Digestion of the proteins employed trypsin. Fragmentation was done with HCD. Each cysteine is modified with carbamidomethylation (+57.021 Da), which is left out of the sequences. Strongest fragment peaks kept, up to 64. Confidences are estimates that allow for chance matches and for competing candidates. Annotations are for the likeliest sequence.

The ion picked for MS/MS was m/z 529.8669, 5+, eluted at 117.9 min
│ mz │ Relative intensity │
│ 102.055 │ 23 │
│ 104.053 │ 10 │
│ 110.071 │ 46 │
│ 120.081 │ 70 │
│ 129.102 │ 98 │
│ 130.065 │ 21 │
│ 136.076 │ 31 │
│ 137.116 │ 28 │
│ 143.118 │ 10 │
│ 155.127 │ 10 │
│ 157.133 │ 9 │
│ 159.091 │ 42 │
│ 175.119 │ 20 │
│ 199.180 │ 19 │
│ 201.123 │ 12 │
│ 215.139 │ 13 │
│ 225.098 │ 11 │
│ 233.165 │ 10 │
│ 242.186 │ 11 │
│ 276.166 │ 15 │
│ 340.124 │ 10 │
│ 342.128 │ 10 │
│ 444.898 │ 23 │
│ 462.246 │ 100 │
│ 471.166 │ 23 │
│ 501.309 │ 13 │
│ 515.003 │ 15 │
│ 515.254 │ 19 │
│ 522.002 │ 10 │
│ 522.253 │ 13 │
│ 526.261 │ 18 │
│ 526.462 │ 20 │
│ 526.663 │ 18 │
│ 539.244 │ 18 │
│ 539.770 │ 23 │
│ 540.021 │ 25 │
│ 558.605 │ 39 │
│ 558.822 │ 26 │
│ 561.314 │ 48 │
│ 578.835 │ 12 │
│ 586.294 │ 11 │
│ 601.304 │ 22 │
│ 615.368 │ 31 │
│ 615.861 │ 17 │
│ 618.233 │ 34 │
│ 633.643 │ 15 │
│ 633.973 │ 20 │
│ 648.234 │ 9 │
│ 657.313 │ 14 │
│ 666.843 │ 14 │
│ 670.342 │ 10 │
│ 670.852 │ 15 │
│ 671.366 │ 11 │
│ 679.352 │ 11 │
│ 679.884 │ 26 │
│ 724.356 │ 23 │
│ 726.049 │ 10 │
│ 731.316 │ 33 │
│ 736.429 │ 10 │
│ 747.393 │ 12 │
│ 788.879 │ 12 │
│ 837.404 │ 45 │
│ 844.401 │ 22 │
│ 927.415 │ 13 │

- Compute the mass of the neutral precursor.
  That works out to 2644.298 Da: (m/z − 1.00728) × 5.

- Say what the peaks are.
  102.055 [imm(E)], 104.053 [imm(M)], 110.071 [imm(H)], 120.081 [imm(F)], 159.091 [imm(W)], 175.119 [y1], 225.098 [b2], 242.186 [LK internal], 276.166 [y2], 340.124 [b3], 342.128 [PED internal], 444.898 [y10+++], 462.246 [y3], 471.166 [b4], 526.462 [parent-NH3^5], 526.663 [parent-NH3^5 isotope], 558.605 [y13+++], 561.314 [y4], 601.304 [y14+++], 618.233 [b5], 633.643 [b16+++], 633.973 [b16+++ isotope], 657.313 [b11++], 666.843 [y10++], 724.356 [y11++], 731.316 [b6], 747.393 [y5], 788.879 [y12++], 837.404 [y13++], 844.401 [b7]

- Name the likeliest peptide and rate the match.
  HSDMFLLKPEDGREDKWVWTR (99%)

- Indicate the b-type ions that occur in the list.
  b2, b3, b4, b5, b6, b7, b11 and b16.